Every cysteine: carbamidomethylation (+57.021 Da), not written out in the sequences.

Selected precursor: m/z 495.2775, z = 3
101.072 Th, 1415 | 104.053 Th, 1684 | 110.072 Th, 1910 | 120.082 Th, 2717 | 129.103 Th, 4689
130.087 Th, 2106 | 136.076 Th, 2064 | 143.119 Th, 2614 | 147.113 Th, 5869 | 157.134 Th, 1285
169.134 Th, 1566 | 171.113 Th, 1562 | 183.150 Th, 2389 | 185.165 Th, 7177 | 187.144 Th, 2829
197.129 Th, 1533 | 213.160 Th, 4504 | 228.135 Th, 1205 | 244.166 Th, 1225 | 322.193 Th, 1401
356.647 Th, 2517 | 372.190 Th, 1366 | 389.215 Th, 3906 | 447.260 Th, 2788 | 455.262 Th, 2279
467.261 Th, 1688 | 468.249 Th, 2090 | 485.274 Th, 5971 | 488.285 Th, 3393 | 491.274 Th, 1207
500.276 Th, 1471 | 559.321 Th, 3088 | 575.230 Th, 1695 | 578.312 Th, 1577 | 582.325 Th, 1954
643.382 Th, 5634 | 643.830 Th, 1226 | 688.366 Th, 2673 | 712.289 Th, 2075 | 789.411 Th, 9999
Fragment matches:
- 147.11: y1
- 389.22: y4
- 488.29: y5
- 559.32: y6
- 688.37: y7
- 789.41: y8
- 500.28: y10^2
- 213.16: b2
- 485.27: b5
- 582.33: b6
- 129.10: y1-18
- 130.09: y1-17
- 372.19: y4-17
- 491.27: y10-18^2
- 467.26: b5-18
- 468.25: b5-17
- 185.17: a2
- 143.12: int. AV-28
- 171.11: int. AV
- 228.14: int. AVG
Top candidate: VLASNPITEAVGNAK
Confidence: firm, 99%
Modified residues: none; Chemical formula: C64H110N18O22; Backbone bonds with an ion: 9 of 14; Protein: Unconventional myosin-Vc (MYO5C, Q9NQX4); Position in protein: 194-208; Observed mass: 1482.811 Da; Stretches of unproven order: V1-L2, A3-N5, G12-A14

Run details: The sample was taken from Homo sapiens. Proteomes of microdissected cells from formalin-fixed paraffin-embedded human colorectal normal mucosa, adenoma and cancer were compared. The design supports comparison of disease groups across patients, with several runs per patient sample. Recorded for this sample: material: colorectal tissue, microdissected cells (FFPE); clinical group: normal mucosa. Digestion of the proteins employed trypsin. Frag. method: HCD.